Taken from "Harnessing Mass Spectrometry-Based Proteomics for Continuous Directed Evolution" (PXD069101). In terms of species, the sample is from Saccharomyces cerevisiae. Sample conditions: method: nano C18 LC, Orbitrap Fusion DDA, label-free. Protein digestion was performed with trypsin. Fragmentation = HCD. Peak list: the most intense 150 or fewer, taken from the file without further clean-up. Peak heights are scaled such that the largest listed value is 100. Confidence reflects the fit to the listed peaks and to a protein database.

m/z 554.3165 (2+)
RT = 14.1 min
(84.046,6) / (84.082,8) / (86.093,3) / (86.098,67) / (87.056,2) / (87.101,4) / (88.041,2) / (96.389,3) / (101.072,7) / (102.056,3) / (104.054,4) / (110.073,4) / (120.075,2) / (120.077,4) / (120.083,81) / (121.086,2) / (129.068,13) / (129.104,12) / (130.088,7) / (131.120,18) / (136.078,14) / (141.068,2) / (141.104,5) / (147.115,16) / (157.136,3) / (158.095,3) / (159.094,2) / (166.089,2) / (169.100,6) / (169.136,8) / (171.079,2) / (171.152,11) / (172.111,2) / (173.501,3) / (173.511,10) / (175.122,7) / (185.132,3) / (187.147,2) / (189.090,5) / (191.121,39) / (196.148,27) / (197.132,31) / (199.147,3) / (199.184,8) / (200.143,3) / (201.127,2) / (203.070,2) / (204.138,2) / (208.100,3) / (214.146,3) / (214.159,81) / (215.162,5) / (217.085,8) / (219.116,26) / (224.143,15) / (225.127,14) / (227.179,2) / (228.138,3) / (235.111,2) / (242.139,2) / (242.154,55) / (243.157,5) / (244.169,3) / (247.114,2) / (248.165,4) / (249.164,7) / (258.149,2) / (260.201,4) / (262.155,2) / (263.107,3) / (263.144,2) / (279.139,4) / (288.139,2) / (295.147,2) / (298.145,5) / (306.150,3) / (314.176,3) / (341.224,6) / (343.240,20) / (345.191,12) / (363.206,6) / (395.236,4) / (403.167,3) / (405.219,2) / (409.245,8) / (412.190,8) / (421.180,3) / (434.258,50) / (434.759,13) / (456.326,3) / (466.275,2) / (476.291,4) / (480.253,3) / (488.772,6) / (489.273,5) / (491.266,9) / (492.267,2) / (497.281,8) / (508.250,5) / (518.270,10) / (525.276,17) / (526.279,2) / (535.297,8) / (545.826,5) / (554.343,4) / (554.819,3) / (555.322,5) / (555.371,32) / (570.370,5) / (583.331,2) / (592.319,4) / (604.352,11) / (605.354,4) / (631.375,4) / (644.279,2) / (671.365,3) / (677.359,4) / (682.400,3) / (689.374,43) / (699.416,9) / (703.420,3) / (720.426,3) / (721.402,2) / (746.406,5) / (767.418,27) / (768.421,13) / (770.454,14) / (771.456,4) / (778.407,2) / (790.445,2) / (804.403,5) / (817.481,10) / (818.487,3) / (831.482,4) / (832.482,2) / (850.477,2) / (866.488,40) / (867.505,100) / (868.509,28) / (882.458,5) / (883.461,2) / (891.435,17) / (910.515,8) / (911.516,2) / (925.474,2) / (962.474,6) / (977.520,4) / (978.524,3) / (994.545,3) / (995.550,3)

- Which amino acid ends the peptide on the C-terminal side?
  It is arginine (R).

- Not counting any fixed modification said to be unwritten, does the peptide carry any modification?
  No, none to report.

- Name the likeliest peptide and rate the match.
  LQVYIQTSR
Confidence in the match: 0.99

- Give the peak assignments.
  - a2, 214.159
- imm L/I, 86.098
- b2, 242.154
- y7, 866.488
- y6, 767.418
- b2-H2O, 224.143
- imm Y, 136.078
- b2-NH3, 225.127
- y6 13C, 768.421
- y3-H2O, 345.191
- y5, 604.352
- y4, 491.266
- y1, 175.122
- imm Q, 101.072
- imm Q-NH3, 84.046
- y3, 363.206
- b3, 341.224
- y8-H2O²⁺, 488.772
- y8-H2O²⁺ 13C, 489.273
- b2 13C, 243.157
- a2 13C, 215.162
- y5 13C, 605.354
- imm L/I 13C, 87.101
- y8-NH3, 977.520
- y8-NH3 13C, 978.524
- y8 13C, 995.550
- y1-NH3, 158.095
- y8, 994.545
- int. YIQ, 405.219
- y4 13C, 492.267
- y2, 262.155

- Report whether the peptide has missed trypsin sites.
  No missed cleavages.

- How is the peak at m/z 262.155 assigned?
  The ion observed at m/z 262.155 is y2. It represents the last 2 residues (SR), charge 1+.

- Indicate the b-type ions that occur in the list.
  b2 and b3.

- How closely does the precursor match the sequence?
  The deviation from the calculated m/z of 554.3115 is +9.1 ppm.